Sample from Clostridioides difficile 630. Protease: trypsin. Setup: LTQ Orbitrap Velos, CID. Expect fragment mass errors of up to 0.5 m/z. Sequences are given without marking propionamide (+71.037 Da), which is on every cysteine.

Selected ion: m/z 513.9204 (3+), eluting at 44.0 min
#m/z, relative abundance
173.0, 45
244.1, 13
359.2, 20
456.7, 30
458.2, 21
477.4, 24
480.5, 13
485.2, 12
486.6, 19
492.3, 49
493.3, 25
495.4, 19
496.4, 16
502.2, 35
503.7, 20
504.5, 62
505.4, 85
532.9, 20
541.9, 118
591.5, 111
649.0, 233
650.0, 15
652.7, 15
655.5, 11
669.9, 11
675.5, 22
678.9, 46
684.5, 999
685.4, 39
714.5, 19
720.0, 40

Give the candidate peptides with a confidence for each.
{"TAADVEKEGM[+15.9949]FIGR": "99%"}

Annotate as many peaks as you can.
b2: 173.0
y12+++: 456.7
b5: 458.2
y8++: 477.4
y4: 492.3
y9-H2O++: 532.9
y9++: 541.9
y10++: 591.5
y11++: 649.0
y12++: 684.5
y13++: 720.0

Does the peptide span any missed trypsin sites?
Uncut after K7; total 1.